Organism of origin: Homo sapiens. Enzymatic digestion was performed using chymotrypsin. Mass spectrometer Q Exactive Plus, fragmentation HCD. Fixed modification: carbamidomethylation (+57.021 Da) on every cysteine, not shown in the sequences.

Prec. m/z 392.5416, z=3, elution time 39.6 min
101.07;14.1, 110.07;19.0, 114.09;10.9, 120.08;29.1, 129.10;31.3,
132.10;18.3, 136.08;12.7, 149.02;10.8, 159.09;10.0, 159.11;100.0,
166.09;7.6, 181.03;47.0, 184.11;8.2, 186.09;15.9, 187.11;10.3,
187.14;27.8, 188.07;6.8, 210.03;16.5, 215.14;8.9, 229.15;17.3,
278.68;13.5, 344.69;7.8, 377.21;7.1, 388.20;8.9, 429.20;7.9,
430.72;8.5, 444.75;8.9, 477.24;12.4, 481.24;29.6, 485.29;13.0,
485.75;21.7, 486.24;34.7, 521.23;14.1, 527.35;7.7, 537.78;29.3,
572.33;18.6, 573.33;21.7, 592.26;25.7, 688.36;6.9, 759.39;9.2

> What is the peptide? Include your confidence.
  TIRNVARCW - confident

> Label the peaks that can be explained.
y7^2+ 481.24
y8^2+ 537.78
a2 187.14
y4 592.26
y3 521.23
b4 485.29
imm W 159.09
b2 215.14

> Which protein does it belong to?
Histone deacetylase 1 (HDAC1, Q13547), residues 304 to 312; number of other genes with the same peptide: 1.

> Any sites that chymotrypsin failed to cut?
Missed cleavages: none.

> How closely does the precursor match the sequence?
Since the calculated m/z is 392.5416, the error works out to 0.0 ppm.